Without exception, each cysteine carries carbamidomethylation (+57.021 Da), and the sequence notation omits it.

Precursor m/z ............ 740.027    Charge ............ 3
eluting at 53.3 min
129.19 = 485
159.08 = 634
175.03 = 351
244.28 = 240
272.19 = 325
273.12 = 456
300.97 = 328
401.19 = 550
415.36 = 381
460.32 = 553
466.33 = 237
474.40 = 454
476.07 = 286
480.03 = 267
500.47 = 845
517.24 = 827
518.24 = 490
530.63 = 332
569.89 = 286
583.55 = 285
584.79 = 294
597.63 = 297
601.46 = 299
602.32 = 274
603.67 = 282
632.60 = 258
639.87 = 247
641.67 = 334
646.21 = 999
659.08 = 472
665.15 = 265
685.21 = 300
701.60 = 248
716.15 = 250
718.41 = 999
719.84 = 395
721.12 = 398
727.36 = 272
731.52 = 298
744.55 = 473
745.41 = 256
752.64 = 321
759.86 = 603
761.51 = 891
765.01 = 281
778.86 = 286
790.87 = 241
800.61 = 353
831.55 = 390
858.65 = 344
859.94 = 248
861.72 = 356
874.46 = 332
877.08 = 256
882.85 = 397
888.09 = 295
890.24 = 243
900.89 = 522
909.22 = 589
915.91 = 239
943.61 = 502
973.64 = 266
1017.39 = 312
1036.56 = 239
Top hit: SGQQVTVHYTGWLDEGGGK[+43.0058]R, probability 0.85; other, probability 0.15
Molecular formula: C95H144N30O32; Calculated mass: 2217.0563 Da; Backbone bonds with an ion: 9 of 19; Organism: Methylorubrum extorquens; Measured neutral mass: 2217.059 Da; Residues whose order the peaks leave open: S1-Q3, T6-V7, H8-W12, L13-D14, G17-K19
Interpreted peaks:
immonium W 159.08
y1 175.03
b3 273.12
b4 401.19
y4 460.32
y5 517.24
y6 646.21
y13++ 759.86
y15++ 859.94
y8 874.46
y17++ 973.64

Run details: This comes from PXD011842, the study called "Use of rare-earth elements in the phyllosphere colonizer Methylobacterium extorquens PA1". The sample derives from Methylorubrum extorquens PA1. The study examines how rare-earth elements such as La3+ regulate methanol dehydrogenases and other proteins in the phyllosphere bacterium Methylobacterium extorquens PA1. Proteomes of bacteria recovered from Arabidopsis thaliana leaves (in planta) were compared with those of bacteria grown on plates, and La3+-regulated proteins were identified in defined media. Experimental condition: strain: PA1; material: bacterial cells. The digest was prepared with trypsin. Recorded with HCD fragmentation (instrument: Orbitrap Fusion). Low-resolution MS/MS; allow 0.5 m/z on fragment masses.